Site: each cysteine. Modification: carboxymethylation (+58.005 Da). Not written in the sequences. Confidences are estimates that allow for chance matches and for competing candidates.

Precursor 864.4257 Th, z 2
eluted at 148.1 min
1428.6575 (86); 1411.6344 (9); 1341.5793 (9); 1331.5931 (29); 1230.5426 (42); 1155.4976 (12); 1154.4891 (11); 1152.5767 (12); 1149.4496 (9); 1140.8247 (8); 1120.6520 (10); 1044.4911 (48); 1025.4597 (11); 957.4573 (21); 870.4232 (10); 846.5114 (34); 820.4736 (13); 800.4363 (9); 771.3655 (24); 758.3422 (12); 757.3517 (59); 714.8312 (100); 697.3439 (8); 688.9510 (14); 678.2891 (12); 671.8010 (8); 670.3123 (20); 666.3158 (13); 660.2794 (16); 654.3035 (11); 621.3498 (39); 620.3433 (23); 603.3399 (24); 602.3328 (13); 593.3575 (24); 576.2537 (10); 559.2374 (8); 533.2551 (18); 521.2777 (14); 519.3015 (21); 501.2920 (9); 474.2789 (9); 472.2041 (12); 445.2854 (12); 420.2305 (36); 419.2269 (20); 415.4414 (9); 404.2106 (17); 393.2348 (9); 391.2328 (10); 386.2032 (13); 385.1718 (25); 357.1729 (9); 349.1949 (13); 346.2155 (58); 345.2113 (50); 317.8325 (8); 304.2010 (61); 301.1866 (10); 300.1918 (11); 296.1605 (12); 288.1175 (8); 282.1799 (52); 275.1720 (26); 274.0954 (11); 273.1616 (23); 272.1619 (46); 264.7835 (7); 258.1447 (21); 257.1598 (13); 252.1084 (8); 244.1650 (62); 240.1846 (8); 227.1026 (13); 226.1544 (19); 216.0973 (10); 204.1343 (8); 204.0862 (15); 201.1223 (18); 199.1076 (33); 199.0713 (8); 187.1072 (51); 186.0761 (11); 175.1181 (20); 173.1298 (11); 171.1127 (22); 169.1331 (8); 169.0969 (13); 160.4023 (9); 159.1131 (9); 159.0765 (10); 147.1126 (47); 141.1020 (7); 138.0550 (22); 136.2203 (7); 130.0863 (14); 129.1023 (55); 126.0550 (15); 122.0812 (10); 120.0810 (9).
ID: VSLPTGESSISHEEQK
Assignment confidence: 99%
Other candidates: none
Mods: none
Bond coverage: 13 of 15
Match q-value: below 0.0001
Measured neutral mass: 1726.837 Da
Residues the ladder does not order: V1-S2, G6-E7
Annotation:
y1-H2O	129.1023
y1-NH3	130.0863
y1	147.1126
a2	159.1131
b2-H2O	169.0969
b2	187.1072
y2-H2O	257.1598
y2-NH3	258.1447
y2	275.1720
b3-H2O	282.1799
int TGE	288.1175
b3	300.1918
int PTGE	385.1718
y3-H2O	386.2032
y3	404.2106
int PTGES	472.2041
y4	533.2551
int PTGESS	559.2374
y12++	666.3158
y5	670.3123
y13++	714.8312
y6	757.3517
y14++	771.3655
y7	870.4232
y8	957.4573
y9	1044.4911
y11	1230.5426
y12	1331.5931
y13-NH3	1411.6344
y13	1428.6575

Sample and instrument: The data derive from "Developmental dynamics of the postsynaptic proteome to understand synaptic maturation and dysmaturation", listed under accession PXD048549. Organisms in this study: Callithrix jacchus and Mus musculus. Sample details: health: normal; time: adult; extract: postsynaptic density fraction. The digesting enzyme was trypsin. Instrument: Q Exactive HF-X (fragmentation by HCD).